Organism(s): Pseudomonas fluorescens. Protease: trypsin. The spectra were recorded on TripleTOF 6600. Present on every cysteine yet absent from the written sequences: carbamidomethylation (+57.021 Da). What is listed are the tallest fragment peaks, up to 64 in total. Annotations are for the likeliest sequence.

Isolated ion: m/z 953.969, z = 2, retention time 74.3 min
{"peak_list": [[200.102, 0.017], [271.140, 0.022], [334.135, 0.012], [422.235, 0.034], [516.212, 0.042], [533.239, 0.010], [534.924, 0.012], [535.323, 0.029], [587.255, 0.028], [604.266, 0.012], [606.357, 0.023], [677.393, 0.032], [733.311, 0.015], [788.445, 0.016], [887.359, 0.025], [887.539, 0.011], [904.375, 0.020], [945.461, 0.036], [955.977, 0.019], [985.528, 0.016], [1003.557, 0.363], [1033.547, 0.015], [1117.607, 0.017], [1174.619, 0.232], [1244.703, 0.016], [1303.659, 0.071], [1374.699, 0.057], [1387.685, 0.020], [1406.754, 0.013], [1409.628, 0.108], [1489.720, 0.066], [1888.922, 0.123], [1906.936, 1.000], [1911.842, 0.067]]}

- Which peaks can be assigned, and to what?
  y4 422.235
y5 535.323
y6 606.357
y7 677.393
y10 1003.557
y11 1117.607
y12 1174.619
y13 1303.659
y14 1374.699
y15 1489.720
b2 200.102
b3 271.140
b5 533.239
b6 604.266
b7 733.311
b9 904.375
y10-H2O 985.528
b5-NH3 516.212
b9-NH3 887.359
parent-NH3++ 945.461
parent 1906.936

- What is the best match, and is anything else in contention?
  QAAFDAEGNPTQAALGFAK
Est. probability: 99%
Other contenders: n/a

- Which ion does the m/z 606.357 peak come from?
  m/z 606.357 is identified as y6, representing the last 6 residues (ALGFAK), charge 1+.